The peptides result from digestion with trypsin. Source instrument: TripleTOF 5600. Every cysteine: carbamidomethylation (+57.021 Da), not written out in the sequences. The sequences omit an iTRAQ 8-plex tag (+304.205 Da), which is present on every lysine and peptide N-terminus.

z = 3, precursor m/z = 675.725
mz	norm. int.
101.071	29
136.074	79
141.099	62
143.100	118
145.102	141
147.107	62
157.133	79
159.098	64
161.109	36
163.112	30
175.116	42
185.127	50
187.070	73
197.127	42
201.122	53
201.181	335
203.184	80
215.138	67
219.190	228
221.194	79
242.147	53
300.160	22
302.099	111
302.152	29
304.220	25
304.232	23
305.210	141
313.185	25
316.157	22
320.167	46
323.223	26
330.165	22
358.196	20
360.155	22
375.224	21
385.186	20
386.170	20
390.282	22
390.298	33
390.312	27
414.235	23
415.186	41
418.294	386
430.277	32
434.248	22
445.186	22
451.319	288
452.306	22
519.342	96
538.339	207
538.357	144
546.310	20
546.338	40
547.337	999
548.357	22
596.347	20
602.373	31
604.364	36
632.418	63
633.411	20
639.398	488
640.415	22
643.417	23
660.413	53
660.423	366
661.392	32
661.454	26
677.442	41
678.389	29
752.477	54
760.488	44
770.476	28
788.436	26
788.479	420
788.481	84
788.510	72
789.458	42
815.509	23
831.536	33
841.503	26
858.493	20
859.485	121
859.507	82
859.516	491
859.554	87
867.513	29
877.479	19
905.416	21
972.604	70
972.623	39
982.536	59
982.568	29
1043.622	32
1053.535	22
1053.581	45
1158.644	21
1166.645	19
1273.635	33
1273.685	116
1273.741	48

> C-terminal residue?
Lysine (K).

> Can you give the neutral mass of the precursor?
Multiplying (m/z − 1.00728) by 3 gives a neutral mass of 2024.153 Da.

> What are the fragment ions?
immonium Q	101.071
int. AI-CO	157.133
int. AI	185.127
int. AD	187.070
int. IT-H2O	197.127
int. IT	215.138
int. IQ	242.147
int. ADD	302.099
cleaved tag	305.210
int. IQA	313.185
int. DIT	330.165
a1	390.298
b1	418.294
y1	451.319
a2	519.342
y2	538.357
b2	547.337
a3	632.418
y3	639.398
b3	660.423
y4	752.477
a4	760.488
b4-H2O	770.476
b4	788.481
b5-H2O	841.503
b5	859.516
y5	867.513
b6	972.604
y6	982.536
b7	1043.622
y7	1053.581
y8	1166.645
b9	1273.685

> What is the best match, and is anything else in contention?
LEIQAIADDITSK (secure)

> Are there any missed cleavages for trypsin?
Zero.

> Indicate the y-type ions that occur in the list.
y1, y2, y3, y4, y5, y6, y7 and y8.